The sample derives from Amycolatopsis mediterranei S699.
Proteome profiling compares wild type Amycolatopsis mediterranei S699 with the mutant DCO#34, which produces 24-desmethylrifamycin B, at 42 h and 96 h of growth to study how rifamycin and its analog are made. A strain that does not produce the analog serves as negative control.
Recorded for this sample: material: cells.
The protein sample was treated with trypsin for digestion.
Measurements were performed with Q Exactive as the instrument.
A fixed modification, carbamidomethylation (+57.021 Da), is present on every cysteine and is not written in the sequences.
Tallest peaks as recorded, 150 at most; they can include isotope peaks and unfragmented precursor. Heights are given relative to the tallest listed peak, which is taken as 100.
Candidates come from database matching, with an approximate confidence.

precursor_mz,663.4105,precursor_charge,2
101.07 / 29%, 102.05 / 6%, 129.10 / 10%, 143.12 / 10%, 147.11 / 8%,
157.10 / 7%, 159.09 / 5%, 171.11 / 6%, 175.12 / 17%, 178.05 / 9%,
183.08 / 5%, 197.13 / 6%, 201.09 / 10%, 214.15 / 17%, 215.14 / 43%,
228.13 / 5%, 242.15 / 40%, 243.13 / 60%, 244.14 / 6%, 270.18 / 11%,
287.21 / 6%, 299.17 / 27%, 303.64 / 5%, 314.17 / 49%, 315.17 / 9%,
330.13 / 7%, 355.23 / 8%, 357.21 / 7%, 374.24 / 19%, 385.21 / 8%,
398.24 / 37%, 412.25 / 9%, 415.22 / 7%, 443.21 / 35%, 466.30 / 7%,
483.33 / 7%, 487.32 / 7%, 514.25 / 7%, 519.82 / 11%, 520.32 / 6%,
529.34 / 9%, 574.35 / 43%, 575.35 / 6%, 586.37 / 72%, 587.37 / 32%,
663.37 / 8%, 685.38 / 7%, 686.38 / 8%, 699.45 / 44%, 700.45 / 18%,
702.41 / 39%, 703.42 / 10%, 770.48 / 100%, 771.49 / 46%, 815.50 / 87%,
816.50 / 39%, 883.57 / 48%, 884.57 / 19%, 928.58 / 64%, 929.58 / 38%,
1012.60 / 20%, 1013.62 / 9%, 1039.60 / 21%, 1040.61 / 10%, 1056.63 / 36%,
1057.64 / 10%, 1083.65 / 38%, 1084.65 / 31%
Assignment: VGIQILQSLNLK (prob. 0.99)
PTMs: none; Molecular formula: C60H108N16O17; Mass error: -1.0 ppm; Matched intensity: 38%; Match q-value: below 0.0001; Order not fixed by the main ion series: V1-G2, N10-L11
Ion assignments: 147.11 [y1] | 374.24 [y3] | 487.32 [y4] | 574.35 [y5] | 702.41 [y6] | 815.50 [y7] | 928.58 [y8] | 1056.63 [y9] | 157.10 [b2] | 270.18 [b3] | 398.24 [b4] | 357.21 [y3-NH3] | 685.38 [y6-NH3] | 519.82 [y9-H2O++] | 129.10 [a2] | 299.17 [GIQ internal] | 315.17 [SLN internal] | 412.25 [GIQI internal] | 101.07 [immonium Q] | 520.32 [y9-H2O++ 13C] | 575.35 [y5 13C] | 703.42 [y6 13C] | 816.50 [y7 13C] | 929.58 [y8 13C] | 1057.64 [y9 13C]